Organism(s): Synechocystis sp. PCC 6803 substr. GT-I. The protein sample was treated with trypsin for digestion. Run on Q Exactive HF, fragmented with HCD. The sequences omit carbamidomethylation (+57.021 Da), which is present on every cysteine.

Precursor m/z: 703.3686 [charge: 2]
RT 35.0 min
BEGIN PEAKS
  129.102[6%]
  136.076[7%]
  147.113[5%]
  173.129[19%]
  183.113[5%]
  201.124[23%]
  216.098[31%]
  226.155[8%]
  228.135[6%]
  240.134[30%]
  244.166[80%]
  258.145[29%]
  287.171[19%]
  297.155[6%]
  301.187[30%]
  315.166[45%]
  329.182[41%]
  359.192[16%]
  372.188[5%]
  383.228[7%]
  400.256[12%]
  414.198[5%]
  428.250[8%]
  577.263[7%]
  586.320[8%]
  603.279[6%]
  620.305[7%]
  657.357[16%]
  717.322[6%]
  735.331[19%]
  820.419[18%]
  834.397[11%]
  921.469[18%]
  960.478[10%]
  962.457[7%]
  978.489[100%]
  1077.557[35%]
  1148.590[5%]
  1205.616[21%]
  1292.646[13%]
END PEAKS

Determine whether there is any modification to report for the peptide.
No, nothing to report.

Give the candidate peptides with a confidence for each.
#1 ISGAVGTYANIDPK [firm, 99%]

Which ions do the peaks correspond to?
147.113 → y1
244.166 → y2
359.192 → y3
657.357 → y6
921.469 → y8
978.489 → y9
1077.557 → y10
1148.590 → y11
1205.616 → y12
1292.646 → y13
201.124 → b2
258.145 → b3
329.182 → b4
428.250 → b5
586.320 → b7
820.419 → b9
129.102 → y1-H2O
226.155 → y2-H2O
960.478 → y9-H2O
183.113 → b2-H2O
240.134 → b3-H2O
173.129 → a2
301.187 → a4
400.256 → a5
216.098 → internal-SGA
228.135 → internal-NI
315.166 → internal-SGAV
414.198 → internal-ANID
136.076 → imm Y

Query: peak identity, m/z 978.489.
Assignment for m/z 978.489: y9, i.e. the last 9 residues (GTYANIDPK), charge 1+.

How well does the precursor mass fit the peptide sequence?
theoretical_mz=703.3697; error=-1.6 ppm.

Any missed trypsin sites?
No site was missed.

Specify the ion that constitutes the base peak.
m/z 978.489 is assigned as y9, that is, the last 9 residues (GTYANIDPK), charge 1+.